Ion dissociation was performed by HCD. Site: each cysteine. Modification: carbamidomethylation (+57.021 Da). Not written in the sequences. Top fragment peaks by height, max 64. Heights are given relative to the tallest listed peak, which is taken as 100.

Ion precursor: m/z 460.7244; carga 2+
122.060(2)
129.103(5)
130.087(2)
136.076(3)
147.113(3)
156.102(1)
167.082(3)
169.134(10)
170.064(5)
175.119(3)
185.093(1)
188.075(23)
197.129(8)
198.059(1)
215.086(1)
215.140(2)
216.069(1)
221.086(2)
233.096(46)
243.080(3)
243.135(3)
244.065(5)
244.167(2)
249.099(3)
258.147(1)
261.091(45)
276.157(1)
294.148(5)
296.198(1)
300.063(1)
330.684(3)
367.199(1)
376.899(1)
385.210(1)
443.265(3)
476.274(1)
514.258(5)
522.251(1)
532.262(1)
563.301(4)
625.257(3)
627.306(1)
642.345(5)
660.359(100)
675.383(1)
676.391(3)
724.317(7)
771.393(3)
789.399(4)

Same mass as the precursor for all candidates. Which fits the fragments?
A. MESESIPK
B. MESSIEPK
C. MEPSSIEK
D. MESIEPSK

MEPSSIEK, option C.

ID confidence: 0.99
Assigned peaks: y1 at 147.113, y2 at 276.157, y4 at 476.274, y5 at 563.301, y6 at 660.359, y6^2 at 330.684, y7 at 789.399, b2 at 261.091, y1-H2O at 129.103, y1-NH3 at 130.087, y2-H2O at 258.147, y6-H2O at 642.345, y7-H2O at 771.393, b2-H2O at 243.080, a2 at 233.096, int PS-H2O at 167.082, int PS at 185.093, int IE-CO at 215.140, int IE at 243.135, int PSSI at 385.210